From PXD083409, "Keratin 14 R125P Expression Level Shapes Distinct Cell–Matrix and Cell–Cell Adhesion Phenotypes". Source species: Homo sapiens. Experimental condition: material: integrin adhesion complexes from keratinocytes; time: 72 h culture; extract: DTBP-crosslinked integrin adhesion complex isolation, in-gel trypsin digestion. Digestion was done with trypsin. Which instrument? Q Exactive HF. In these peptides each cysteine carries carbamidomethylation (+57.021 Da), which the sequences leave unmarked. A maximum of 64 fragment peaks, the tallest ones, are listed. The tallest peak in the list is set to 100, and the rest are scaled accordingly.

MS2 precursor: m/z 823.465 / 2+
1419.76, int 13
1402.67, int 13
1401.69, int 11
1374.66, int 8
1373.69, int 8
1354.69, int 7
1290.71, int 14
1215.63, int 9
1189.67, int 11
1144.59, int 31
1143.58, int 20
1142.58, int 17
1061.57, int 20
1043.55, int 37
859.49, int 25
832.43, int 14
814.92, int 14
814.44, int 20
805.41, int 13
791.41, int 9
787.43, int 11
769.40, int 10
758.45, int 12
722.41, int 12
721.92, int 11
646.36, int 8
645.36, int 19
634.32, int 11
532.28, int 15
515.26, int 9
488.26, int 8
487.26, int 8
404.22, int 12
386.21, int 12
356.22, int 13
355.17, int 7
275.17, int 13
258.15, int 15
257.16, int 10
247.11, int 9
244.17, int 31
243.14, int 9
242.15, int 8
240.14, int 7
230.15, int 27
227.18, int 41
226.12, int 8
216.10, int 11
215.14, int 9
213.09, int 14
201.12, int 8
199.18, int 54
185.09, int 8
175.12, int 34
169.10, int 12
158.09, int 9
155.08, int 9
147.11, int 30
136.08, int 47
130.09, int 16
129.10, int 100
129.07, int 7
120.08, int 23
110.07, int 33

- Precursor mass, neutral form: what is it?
  Applying (m/z − 1.00728) × 2 yields 1644.915 Da.

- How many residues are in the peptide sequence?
  13 amino acid residues.

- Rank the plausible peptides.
  #1 LLETKW(ox)TLLQEQK (90%)

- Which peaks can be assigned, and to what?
  129.10 y1-H2O; 199.18 a2; 227.18 b2; 1043.55 y8-H2O; 147.11 y1; 859.49 y7; 1061.57 y8; 645.36 y5; 130.09 y1-NH3; 532.28 y4; 258.15 y2-NH3; 1290.71 y10; 1419.76 y11; 275.17 y2; 356.22 b3; 386.21 y3-H2O; 758.45 y6; 404.22 y3; 1189.67 y9; 787.43 b6; 257.16 y2-H2O; 515.26 y4-NH3

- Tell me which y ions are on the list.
  y1, y2, y3, y4, y5, y6, y7, y8, y9, y10 and y11.

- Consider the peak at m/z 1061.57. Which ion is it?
  m/z 1061.57 is y8: the last 8 residues (WTLLQEQK), charge 1+.

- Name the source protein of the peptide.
  Keratin, type II cytoskeletal 7 (KRT7, P08729), residues 118 to 130.

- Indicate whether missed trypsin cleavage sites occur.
  The chain stayed uncut after K5, which makes 1.